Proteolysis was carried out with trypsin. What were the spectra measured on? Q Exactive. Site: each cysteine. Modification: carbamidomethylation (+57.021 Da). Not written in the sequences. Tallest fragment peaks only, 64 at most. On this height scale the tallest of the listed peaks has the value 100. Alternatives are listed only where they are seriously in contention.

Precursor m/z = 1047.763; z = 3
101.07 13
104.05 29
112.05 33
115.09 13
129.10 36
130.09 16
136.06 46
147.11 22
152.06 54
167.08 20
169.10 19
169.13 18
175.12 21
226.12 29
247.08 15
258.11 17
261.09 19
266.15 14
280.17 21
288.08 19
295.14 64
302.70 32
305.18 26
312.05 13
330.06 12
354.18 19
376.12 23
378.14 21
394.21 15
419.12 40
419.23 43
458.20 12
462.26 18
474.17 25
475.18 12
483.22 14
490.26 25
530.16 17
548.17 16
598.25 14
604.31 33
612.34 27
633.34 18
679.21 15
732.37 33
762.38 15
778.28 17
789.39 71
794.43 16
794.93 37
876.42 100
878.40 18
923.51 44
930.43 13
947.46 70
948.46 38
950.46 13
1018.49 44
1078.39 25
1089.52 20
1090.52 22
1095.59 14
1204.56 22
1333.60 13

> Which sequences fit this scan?
- MGDDMEVDNAPLS(+79.97)PQQEDAAASGGANANSAK | 0.98

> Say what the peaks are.
y10: 876.42
y9: 789.39
y11: 947.46
y12: 1018.49
y4: 419.23
b4: 419.12
y1-H2O: 129.10
y8: 732.37
y6: 604.31
imm M: 104.05
internal PQ: 226.12
y3: 305.18
y5: 490.26
b10: 1078.39
internal DME: 376.12
y1: 147.11
y14: 1204.56
internal PLS(+79.97): 378.14
y13: 1089.52
internal ME: 261.09
internal PQQ: 354.18
internal AP: 169.10
internal GDD: 288.08
y19-H3PO4^2: 878.40
b7: 778.28
internal QE: 258.11
y1-NH3: 130.09
b6: 679.21
internal PQQED: 598.25
internal PQQE: 483.22
imm Q: 101.07
y11-NH3: 930.43
y15: 1333.60
internal DMEV: 475.18